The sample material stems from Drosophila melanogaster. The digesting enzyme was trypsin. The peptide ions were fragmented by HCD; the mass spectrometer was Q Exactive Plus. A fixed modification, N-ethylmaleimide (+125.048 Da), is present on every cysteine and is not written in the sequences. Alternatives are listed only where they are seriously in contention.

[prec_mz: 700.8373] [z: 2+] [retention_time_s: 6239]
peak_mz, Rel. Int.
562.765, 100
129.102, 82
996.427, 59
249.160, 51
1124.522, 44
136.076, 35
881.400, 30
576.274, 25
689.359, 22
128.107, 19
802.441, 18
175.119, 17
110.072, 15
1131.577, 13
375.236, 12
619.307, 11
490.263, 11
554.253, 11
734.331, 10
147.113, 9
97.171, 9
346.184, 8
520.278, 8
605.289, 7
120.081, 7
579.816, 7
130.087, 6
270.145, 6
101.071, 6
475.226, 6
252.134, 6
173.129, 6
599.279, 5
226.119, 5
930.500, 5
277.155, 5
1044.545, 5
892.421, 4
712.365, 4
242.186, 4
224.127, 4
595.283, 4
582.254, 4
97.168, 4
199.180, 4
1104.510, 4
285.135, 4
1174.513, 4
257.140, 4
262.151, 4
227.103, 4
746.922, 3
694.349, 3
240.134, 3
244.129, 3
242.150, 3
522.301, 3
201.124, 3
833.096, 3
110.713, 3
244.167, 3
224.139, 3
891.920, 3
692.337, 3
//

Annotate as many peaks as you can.
120.08 = immonium F; 136.08 = immonium Y; 173.13 = internal LS-CO; 175.12 = y1; 201.12 = internal LS; 242.19 = internal IK; 244.13 = internal KD; 249.16 = a2; 262.15 = y2; 277.16 = b2; 375.24 = y3; 490.26 = y4; 520.28 = b4; 554.25 = y9-NH3^2+; 562.77 = y9^2+; 605.29 = y5; 619.31 = y10^2+; 734.33 = y6; 881.40 = y7; 996.43 = y8; 1124.52 = y9

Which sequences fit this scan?
YIKDFEDDLSR - high

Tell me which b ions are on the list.
b2 and b4.

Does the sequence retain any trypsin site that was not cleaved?
1; cleavage was missed after K3.

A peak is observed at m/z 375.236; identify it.
m/z 375.236 corresponds to y3, i.e. the last 3 residues (LSR), charge 1+.